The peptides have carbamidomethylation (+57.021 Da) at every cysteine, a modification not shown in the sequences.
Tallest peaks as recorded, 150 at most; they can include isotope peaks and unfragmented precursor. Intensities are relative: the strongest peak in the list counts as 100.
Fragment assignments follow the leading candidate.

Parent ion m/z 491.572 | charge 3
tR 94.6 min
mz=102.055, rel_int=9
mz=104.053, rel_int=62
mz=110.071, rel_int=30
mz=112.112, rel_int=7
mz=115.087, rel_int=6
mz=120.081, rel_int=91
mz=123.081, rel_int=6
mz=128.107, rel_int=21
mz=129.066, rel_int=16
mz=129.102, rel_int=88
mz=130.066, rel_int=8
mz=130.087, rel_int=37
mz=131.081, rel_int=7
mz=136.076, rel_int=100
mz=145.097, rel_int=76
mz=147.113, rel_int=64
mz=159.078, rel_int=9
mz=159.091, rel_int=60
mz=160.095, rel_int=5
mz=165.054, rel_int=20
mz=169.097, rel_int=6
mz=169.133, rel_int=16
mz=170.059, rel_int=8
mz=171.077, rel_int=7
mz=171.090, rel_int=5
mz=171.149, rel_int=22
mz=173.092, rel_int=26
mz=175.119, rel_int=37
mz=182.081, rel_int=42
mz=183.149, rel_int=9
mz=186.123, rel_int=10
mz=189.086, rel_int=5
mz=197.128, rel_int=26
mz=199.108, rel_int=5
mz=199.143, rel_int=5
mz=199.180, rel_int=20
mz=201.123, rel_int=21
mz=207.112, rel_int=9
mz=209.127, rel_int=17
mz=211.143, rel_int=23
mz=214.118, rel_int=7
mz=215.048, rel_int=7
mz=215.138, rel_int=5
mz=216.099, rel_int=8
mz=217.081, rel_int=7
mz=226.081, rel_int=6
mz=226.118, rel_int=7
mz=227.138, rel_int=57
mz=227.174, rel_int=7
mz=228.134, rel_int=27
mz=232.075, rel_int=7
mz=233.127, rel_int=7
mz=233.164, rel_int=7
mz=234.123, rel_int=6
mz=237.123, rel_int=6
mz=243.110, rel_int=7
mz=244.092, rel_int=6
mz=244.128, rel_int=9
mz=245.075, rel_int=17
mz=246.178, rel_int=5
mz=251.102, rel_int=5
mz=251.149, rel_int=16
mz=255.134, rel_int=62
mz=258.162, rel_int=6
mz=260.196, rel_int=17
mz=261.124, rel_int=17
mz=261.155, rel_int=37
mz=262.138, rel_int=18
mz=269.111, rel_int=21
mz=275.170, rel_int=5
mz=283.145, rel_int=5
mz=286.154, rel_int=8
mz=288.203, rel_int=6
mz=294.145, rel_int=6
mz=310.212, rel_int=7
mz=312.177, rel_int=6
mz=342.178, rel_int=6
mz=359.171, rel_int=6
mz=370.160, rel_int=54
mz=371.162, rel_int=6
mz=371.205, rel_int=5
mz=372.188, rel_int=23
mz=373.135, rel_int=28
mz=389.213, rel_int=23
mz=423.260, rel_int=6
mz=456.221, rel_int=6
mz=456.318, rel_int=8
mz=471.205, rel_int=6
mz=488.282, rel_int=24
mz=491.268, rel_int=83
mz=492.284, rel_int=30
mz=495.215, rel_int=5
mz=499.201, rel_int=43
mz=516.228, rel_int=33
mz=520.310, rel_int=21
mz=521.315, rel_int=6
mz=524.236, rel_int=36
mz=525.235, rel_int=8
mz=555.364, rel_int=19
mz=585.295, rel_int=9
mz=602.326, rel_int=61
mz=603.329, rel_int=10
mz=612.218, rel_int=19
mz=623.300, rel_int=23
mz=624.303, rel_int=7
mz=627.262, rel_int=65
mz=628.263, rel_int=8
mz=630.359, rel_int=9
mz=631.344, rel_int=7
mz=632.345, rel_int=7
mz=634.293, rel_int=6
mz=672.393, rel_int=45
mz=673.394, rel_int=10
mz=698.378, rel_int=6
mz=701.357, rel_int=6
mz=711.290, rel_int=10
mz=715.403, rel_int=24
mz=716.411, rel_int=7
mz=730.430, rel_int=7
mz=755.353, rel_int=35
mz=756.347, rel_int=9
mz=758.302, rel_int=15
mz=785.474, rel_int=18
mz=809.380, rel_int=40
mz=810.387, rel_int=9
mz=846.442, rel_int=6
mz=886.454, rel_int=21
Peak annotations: 147.113 is y1 +K, 261.155 is y2 +N, 131.081 is y2(2+), 389.213 is y3 +Q, 488.282 is y4 +V, 602.326 is y5 +N, 715.403 is y6 +L, 846.442 is y7 +M, 255.134 is b2 +[+26.0157]-EV, 370.160 is b3 +D, 499.201 is b4 +E, 627.262 is b5 +Q, 758.302 is b6 +M, 129.102 is y1-H2O, 130.087 is y1-NH3, 244.128 is y2-NH3, 371.205 is y3-H2O, 372.188 is y3-NH3, 585.295 is y5-NH3, 698.378 is y6-NH3, 237.123 is b2-H2O, 227.138 is a2, 471.205 is a4, 342.178 is internal NVQ, 359.171 is internal MLN, 373.135 is internal DEQ, 456.221 is internal NVQN, 102.055 is imm E, 104.053 is imm M, 371.162 is b3 isotope, 603.329 is y5 isotope, 628.263 is b5 isotope, 716.411 is y6 isotope
Top hit: [+26.0157]-EVDEQMLNVQNK (high, 90%)
Modified residues: an acetaldehyde adduct on the N-terminus | Calculated mass: 1471.6977 Da | Explained intensity: 35% | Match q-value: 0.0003 | Neutral mass: 1471.694 Da | Stretches of unproven order: E1-V2

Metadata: The material is from Mus musculus. Conditions of this sample: material: whole brain lysate immunoprecipitate; treatment: anti-Gαo IP, GDP; dose: 100 µM nucleotide; extract: gel plug in-gel tryptic digest. Peptides were produced with trypsin as the protease. Recorded on Q Exactive Plus.